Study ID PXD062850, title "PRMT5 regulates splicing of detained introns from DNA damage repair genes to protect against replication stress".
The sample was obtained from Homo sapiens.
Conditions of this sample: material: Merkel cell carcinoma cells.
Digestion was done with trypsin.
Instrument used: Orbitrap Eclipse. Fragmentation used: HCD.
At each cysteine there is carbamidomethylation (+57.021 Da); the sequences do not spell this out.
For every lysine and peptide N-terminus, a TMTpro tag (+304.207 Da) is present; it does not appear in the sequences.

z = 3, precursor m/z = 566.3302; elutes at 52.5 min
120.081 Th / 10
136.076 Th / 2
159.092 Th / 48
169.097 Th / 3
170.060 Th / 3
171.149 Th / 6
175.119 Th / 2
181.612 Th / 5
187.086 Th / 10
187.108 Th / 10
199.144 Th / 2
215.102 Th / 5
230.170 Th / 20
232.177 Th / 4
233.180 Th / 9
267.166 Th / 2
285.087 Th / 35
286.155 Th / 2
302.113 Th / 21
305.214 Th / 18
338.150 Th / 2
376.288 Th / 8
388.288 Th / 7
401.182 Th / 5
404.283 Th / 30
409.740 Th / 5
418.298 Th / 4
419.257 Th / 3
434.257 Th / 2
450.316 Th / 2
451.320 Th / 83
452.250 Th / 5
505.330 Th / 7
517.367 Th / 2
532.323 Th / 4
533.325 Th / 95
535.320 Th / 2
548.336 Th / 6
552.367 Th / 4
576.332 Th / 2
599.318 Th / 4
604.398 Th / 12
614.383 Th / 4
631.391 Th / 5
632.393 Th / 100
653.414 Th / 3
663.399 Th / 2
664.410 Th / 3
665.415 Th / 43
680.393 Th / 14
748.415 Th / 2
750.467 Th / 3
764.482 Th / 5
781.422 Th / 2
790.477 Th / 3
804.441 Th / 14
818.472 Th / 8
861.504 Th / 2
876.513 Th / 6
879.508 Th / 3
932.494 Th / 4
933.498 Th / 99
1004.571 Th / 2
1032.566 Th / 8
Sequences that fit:
- VEVWDVVDK (very high, 99%)
Modifications: only the fixed ones
Formula: C66[13C]14H127N13[15N]4O22
Monoisotopic mass: 1695.9693 Da
Matched intensity: 75%
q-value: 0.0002
Order not fixed by the main ion series: V7-D8
Fragment annotation:
451.320  y1
665.415  y3
764.482  y4
879.508  y5
404.283  b1
533.325  b2
632.393  b3
818.472  b4
933.498  b5
1032.566  b6
548.336  y2-H2O
861.504  y5-H2O
614.383  b3-H2O
376.288  a1
505.330  a2
604.398  a3
790.477  a4
1004.571  a6
171.149  internal-VV-CO
187.108  internal-DV-CO
199.144  internal-VV
215.102  internal-DV
286.155  internal-VW
302.113  internal-WD
401.182  internal-VWD
159.092  immonium W
305.214  tag ion